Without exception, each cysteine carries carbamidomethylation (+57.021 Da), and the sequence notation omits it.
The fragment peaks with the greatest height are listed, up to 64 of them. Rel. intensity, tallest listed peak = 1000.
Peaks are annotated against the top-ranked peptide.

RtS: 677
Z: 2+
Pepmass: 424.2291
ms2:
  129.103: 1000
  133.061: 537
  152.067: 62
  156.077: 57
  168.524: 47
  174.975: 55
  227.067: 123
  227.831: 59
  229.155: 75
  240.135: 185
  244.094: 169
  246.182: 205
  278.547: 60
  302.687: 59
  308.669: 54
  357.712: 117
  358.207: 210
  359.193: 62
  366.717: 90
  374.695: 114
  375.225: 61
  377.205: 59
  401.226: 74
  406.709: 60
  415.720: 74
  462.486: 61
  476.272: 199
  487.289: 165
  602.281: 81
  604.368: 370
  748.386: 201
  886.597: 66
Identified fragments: 246.182 is y2, 375.225 is y3, 476.272 is y4, 604.368 is y5, 302.687 is y5^2, 366.717 is y6^2, 244.094 is b2, 602.281 is b5, 229.155 is y2-NH3, 357.712 is y6-H2O^2, 358.207 is y6-NH3^2, 227.067 is b2-NH3, 415.720 is precursor-NH3^2, 359.193 is int. KTE, 487.289 is int. KTEK
Top candidate: DQKTEKV 0.99
Mods: none
Molecular formula: C35H62N10O14
Precursor mass error: -1.2 ppm
Protein match: Uncharacterized protein LOC113496134 (LOC113496134, A0A7E5VRY9)
Taxon: Trichoplusia ni
Neutral mass: 846.444 Da
Order taken from the database: K6-V7

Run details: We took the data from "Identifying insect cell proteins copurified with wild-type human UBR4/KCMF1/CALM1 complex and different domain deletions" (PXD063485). Material from Trichoplusia ni was analysed. Sample details: strain: High Five cells; material: purified recombinant human UBR4/KCMF1/CALM1 complex with copurified insect proteins; extract: HisTrap affinity and size-exclusion purification. The digesting enzyme was Asp-N. Instrument: Orbitrap Exploris 480 (fragmentation by HCD).